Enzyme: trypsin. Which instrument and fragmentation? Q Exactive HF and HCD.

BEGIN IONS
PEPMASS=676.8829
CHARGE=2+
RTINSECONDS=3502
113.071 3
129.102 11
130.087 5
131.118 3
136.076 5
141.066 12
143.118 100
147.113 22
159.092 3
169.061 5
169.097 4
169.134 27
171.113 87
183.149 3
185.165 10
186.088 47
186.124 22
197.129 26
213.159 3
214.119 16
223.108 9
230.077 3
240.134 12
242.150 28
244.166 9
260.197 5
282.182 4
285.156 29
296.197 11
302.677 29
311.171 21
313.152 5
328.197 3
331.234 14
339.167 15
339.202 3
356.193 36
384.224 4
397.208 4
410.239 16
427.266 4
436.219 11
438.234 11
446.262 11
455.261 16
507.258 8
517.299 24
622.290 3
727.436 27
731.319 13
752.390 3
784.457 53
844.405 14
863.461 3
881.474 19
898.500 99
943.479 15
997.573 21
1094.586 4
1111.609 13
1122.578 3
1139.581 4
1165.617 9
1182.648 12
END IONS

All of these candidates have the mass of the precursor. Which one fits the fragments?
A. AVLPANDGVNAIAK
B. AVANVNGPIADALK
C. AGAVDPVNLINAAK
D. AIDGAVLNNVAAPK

Choice B, AVANVNGPIADALK. Count of matched b and y ions: 4 for A, 15 for B, 1 for C and 2 for D.

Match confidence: 99%
What each peak is: 143.12: a(2); 898.50: y(9); 171.11: b(2); 784.46: y(8); 186.09: int AN; 356.19: b(4); 285.16: int VAN; 242.15: b(3); 727.44: y(7); 517.30: y(5); 186.12: int NV-CO; 147.11: y(1); 997.57: y(10); 881.47: y(9)-NH3; 214.12: int NV; 455.26: b(5); 339.17: b(4)-NH3; 331.23: y(3); 1111.61: y(11); 1182.65: y(12); 446.26: y(4); 438.23: b(5)-NH3; 129.10: y(1)-H2O; 1165.62: y(12)-NH3; 130.09: y(1)-NH3; 260.20: y(2); 397.21: int PIAD; 427.27: a(5); 384.22: int VANV; 282.18: int PIA; 1094.59: y(11)-NH3; 339.20: int GPIA; 328.20: a(4)